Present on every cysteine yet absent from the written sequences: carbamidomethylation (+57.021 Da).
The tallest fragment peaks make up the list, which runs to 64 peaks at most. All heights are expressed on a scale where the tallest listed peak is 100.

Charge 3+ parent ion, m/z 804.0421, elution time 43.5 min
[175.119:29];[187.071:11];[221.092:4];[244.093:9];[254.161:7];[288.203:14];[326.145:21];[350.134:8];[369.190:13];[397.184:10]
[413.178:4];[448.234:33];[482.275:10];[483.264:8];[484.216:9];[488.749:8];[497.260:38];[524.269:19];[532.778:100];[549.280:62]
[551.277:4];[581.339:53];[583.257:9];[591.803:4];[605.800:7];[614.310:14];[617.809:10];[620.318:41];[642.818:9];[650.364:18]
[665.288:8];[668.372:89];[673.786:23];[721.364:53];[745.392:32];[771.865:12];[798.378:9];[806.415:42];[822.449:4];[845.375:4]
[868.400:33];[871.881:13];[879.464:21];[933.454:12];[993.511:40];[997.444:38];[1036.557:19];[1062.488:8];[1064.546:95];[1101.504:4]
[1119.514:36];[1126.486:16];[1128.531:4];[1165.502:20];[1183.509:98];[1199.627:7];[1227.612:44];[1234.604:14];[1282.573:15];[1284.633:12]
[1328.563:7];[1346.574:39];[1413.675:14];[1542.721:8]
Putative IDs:
- RPDIVSPGGNAYGEEM(+15.99)TATCLR	99%
Mods: oxidation on M16
Elemental formula: C99H160N30O36S2
Calculated mass: 2409.1053 Da
Share of listed intensity explained: 88%
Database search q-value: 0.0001
From protein: Allophycocyanin alpha chain (apcA, Q01951)
Residues: 62-83
Organism: Synechocystis sp.
Identified fragments:
  175.119 y1
  187.071 internal GE
  221.092 internal YG
  254.161 b2
  288.203 y2
  326.145 internal PGGN
  350.134 internal YGE
  369.190 b3
  397.184 internal PGGNA
  448.234 y3
  482.275 b4
  488.749 b10-NH3++
  497.260 b10++
  524.269 b11-NH3++
  532.778 b11++
  549.280 y4
  581.339 b5
  583.257 y10-H2O++
  605.800 b12-NH3++
  614.310 b12++
  620.318 y5
  642.818 b13++
  650.364 b6-H2O
  668.372 b6
  673.786 y11++
  721.364 y6
  771.865 b15++
  822.449 b8
  845.375 b16++
  868.400 y7
  871.881 y16++
  879.464 b9
  993.511 b10
  997.444 y8
  1036.557 a11
  1062.488 y9-CH4SO
  1064.546 b11
  1119.514 y10-CH4SO
  1126.486 y9
  1165.502 y10-H2O
  1183.509 y10
  1227.612 b12
  1282.573 y11-CH4SO
  1284.633 b13
  1328.563 y11-H2O
  1346.574 y11
  1413.675 b14
  1542.721 b15

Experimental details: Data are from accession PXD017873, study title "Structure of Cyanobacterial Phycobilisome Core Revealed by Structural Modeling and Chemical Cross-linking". The specimen is from Synechocystis sp. PCC 6803 substr. GT-S. Conditions of this sample: treatment: BS3 chemical cross-linking. Digested with trypsin. Instrument: Q Exactive HF.